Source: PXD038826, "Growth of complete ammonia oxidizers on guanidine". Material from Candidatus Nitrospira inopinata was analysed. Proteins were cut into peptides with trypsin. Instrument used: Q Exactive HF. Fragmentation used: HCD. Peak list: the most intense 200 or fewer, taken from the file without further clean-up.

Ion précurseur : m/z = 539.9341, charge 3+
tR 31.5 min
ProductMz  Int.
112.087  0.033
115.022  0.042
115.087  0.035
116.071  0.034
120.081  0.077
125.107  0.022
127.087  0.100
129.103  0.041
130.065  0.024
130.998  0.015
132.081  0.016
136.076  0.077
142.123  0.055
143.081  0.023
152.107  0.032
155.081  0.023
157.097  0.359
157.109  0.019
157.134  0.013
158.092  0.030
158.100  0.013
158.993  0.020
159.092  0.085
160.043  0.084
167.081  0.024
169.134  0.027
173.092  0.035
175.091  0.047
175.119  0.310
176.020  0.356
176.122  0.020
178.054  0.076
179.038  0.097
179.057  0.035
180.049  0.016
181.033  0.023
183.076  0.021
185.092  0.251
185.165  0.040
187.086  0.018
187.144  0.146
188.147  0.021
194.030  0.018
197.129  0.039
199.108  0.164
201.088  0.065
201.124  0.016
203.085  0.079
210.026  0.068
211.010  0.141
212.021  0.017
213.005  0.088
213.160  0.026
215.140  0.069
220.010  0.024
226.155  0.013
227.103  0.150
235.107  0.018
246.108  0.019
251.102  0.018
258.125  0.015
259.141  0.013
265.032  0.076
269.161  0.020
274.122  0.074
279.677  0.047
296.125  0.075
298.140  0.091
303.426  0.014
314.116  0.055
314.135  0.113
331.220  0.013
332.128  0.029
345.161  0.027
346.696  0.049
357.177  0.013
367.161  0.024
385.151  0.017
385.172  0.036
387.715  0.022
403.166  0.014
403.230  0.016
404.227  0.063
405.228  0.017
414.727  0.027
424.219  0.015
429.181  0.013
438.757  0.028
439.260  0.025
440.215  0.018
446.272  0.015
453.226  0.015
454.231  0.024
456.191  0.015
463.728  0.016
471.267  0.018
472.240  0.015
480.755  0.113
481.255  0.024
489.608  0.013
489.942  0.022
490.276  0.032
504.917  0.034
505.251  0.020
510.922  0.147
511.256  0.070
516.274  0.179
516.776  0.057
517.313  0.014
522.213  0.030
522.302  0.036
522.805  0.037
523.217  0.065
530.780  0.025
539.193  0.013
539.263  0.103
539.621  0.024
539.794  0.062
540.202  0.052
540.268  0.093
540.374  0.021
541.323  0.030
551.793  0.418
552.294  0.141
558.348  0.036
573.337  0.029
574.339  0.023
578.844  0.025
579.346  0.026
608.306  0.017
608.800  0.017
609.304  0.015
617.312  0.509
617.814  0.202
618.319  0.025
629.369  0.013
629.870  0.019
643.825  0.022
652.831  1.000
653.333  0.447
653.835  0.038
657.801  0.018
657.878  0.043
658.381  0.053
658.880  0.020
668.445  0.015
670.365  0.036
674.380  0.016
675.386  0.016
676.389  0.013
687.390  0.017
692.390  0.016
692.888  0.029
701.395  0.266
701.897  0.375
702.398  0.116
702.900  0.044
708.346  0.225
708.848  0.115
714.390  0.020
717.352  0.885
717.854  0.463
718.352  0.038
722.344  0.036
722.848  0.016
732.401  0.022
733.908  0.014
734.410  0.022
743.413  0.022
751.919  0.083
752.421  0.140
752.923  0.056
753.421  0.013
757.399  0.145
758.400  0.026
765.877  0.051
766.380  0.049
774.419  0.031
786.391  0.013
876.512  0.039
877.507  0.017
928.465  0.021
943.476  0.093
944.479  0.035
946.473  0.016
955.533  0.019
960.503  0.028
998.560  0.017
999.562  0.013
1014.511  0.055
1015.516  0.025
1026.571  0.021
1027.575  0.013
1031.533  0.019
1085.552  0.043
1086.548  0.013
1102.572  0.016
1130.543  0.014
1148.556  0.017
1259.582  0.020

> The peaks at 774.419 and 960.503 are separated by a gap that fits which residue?
The gap equals 186.084 and corresponds to tryptophan (W), which has a residue mass of 186.079.

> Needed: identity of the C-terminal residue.
That is arginine (R).

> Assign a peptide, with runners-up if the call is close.
SPEAMAAWSENLRR, high, 99%

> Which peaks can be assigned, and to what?
y11^2+ 652.831 | y12^2+ 717.352 | y10^2+ 617.312 | y12^2+ 13C 717.854 | y11^2+ 13C 653.333 | y9^2+ 551.793 | a2 157.097 | y1 175.119 | b2 185.092 | y12-H2O^2+ 708.346 | y10^2+ 13C 617.814 | y8^2+ 516.274 | int. PE-CO 199.108 | int. PE 227.103 | y13^3+ 510.922 | y6-NH3 757.399 | y9^2+ 13C 552.294 | y12-H2O^2+ 13C 708.848 | y7^2+ 480.755 | b3 314.135 | y7-NH3 943.476 | int. PEA 298.140 | immonium W 159.092 | int. AM 203.085 | b3-H2O 296.125 | int. AMA 274.122 | y13^3+ 13C 511.256 | int. EA 201.088 | y8^2+ 13C 516.776 | y8-NH3 1014.511 | int. EAM-H2O 314.116 | y13^2+ 765.877 | y13^2+ 13C 766.380 | y4^2+ 279.677 | int. AM-CO 175.091 | y9-NH3 1085.552 | y11^2+ 13C2 653.835 | y12^2+ 13C2 718.352 | b13^2+ 722.344 | y5-NH3 670.365 | y4 558.348 | b4 385.172 | int. AA-CO 115.087 | int. EA-CO 173.092 | y7-NH3 13C 944.479 | immonium R-NH3 112.087 | y6 774.419 | y1-NH3 158.092 | int. EAM 332.128 | y7 960.503 | int. AMAA 345.161 | y6-NH3 13C 758.400 | y10^2+ 13C2 618.319 | y8-NH3 13C 1015.516 | y7^2+ 13C 481.255 | b4-H2O 367.161 | b2-H2O 167.081 | int. AA 143.081 | y6^2+ 387.715 | y11-H2O^2+ 643.825 | int. EA-H2O 183.076 | y1 13C 176.122 | y1-H2O 157.109 | y8 1031.533 | y10-NH3^2+ 608.800 | y10-H2O^2+ 608.306 | y5 687.390 | y9 1102.572 | b13^2+ 13C 722.848 | y7-NH3^2+ 472.240 | y10-NH3^2+ 13C 609.304 | int. AW 258.125 | int. EAMA 403.166 | y9-NH3 13C 1086.548 | y2 331.220 | int. PEAM 429.181 | a4 357.177